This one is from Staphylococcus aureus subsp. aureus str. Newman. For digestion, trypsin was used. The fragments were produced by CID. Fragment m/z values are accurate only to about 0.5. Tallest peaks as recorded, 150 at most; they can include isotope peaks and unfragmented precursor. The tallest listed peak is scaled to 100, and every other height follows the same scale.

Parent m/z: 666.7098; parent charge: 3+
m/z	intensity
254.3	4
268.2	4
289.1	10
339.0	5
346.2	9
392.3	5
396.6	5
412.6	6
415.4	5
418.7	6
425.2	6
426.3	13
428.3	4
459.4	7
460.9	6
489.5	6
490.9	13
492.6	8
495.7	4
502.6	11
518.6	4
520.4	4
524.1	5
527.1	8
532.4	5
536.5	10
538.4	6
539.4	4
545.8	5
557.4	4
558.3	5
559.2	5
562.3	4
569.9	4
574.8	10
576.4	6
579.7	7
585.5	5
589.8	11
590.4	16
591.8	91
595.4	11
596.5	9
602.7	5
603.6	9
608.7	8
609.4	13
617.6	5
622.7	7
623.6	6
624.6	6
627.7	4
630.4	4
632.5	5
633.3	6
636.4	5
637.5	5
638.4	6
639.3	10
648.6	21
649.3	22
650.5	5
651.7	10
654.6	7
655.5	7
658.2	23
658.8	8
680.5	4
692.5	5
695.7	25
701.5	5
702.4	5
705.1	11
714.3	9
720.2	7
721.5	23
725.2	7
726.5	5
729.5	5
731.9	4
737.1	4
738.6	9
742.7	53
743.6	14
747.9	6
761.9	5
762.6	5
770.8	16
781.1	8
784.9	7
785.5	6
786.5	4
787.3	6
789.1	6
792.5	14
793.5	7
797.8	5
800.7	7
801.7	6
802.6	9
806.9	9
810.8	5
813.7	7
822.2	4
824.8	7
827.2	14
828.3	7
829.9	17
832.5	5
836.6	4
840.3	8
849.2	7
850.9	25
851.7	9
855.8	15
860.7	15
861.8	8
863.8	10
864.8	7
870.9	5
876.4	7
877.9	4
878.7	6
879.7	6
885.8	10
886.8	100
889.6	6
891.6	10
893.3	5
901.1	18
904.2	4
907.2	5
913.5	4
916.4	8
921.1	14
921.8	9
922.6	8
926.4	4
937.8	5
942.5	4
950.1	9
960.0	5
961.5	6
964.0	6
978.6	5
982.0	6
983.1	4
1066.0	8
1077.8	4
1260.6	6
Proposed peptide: LLPIATAGINIEAMMIGAAK (confidence 0.99)
Modifications: none
Theoretical neutral mass: 1997.1053 Da
Intensity explained: 23%
Specificity: one end was not made by the enzyme
Residues whose order the peaks leave open: P3-T6, G8-I9, N10-I11, A18-K20
Peaks accounted for:
m/z 289.1: y3
m/z 346.2: y4
m/z 459.4: y5
m/z 574.8: y11++
m/z 590.4: y6
m/z 609.4: b6
m/z 639.3: b13++
m/z 680.5: b7
m/z 695.7: y14++
m/z 705.1: b14++
m/z 721.5: y7
m/z 770.8: b15++
m/z 792.5: y8
m/z 793.5: y8 13C
m/z 827.2: b16++
m/z 855.8: b17++
m/z 886.8: y18++
m/z 921.8: y9
m/z 1077.8: b11